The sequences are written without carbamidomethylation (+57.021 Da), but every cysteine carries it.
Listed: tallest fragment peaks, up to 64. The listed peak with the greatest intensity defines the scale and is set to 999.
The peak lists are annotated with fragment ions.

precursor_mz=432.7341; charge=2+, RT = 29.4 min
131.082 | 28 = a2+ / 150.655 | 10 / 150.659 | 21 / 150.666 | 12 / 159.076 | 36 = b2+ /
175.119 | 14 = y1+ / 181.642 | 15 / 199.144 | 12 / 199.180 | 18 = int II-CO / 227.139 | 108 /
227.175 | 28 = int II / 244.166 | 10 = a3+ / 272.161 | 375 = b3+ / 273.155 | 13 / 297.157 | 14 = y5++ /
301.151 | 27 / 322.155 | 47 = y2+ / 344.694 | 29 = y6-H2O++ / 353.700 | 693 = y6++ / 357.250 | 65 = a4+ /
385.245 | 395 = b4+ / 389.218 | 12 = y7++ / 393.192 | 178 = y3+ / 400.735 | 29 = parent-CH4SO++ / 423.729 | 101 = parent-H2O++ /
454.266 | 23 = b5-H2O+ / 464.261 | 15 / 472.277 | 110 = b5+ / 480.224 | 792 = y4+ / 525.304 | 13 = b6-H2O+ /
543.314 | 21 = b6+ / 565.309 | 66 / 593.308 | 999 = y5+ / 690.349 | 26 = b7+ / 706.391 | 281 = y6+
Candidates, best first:
#1 SAIISAM(ox)R (very strong, 99%)
Mods: oxidation on M7; Molecular formula: C35H65N11O12S; Theoretical neutral mass: 863.4535 Da; Precursor error: +0.2 ppm; Bonds covered: 7 of 7; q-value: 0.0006; Neutral mass: 863.454 Da; Order not fixed by the main ion series: none

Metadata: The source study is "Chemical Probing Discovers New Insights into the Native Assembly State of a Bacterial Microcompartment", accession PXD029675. Material from Salmonella enterica subsp. enterica serovar Typhimurium str. LT2 was analysed. Digested with trypsin. MS2 spectra: CID, acquired on Orbitrap Fusion Lumos.